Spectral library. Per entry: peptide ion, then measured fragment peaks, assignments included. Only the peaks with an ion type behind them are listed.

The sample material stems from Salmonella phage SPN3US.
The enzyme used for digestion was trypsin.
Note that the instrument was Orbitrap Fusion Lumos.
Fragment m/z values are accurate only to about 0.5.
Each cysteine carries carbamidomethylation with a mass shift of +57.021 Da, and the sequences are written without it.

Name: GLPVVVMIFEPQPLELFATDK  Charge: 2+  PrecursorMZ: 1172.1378
[171.21] 24 (b2)
[268.10] 47 (b3)
[339.23] 42 (a4)
[363.05] 23 (y3)
[367.22] 77 (b4)
[434.25] 34 (y4)
[438.24] 51 (a5)
[466.32] 94 (b5)
[565.31] 79 (b6)
[566.42] 29 (b6 iso1)
[581.27] 54 (y5)
[694.37] 40 (y6)
[696.38] 97 (b7)
[697.34] 34 (b7 iso1)
[823.46] 22 (y7)
[1033.39] 61 (y9)
[1034.55] 48 (y9 iso1)
[1258.61] 100 (y11)
[1259.58] 67 (y11 iso1)
Estimated probability: 99%

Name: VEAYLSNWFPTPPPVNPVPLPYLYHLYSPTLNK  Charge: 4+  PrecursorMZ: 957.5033
[120.09] 25 (imm(F))
[136.02] 31 (imm(Y))
[159.09] 16 (imm(W))
[261.17] 18 (y2)
[300.23] 17 (b3)
[374.31] 13 (y3)
[572.34] 18 (y5)
[576.40] 11 (b5)
[659.46] 18 (y6)
[805.29] 50 (y13²⁺ or y7-NH3)
[808.38] 39 (y21³⁺)
[822.55] 20 (y7)
[840.79] 100 (y22³⁺)
[910.26] 35 (y15²⁺)
[935.48] 17 (y8)
[936.52] 12 (y8 iso1)
[945.46] 15 (b8-H2O)
[963.45] 14 (b8)
[1008.18] 13 (y17²⁺)
[1072.57] 14 (y9)
[1211.82] 12 (y21²⁺)
Estimated probability: 99%